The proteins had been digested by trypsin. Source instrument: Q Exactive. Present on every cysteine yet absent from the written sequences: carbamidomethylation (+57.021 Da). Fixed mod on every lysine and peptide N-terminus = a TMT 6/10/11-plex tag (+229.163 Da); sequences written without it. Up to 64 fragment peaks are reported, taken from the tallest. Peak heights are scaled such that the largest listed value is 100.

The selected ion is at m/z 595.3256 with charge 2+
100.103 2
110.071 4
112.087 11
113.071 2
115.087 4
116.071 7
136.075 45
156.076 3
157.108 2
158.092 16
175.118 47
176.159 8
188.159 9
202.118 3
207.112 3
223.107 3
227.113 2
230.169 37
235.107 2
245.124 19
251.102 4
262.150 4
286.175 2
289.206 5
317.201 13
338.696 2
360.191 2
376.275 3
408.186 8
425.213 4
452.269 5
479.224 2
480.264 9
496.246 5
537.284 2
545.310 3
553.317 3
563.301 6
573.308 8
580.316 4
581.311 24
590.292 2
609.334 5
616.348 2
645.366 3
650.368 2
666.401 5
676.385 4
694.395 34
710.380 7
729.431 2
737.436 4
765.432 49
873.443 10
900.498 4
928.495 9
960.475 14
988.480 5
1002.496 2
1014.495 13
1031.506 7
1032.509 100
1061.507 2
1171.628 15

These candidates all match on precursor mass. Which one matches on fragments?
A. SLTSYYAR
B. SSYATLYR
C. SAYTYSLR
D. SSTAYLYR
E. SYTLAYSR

E, which is SYTLAYSR.

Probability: 0.99
Peak annotations: 175.12 is y1 | 262.15 is y2 | 425.21 is y3 | 496.25 is y4 | 609.33 is y5 | 710.38 is y6 | 873.44 is y7 | 317.20 is b1 | 480.26 is b2 | 581.31 is b3 | 694.40 is b4 | 765.43 is b5 | 928.50 is b6 | 157.11 is y1-H2O | 158.09 is y1-NH3 | 245.12 is y2-NH3 | 408.19 is y3-NH3 | 479.22 is y4-NH3 | 563.30 is b3-H2O | 676.39 is b4-H2O | 289.21 is a1 | 452.27 is a2 | 553.32 is a3 | 666.40 is a4 | 737.44 is a5 | 900.50 is a6 | 207.11 is internal AY-CO | 223.11 is internal YS-CO | 235.11 is internal AY | 251.10 is internal YS | 286.18 is internal TLA | 112.09 is immonium R-NH3 | 136.08 is immonium Y | 230.17 is intact tag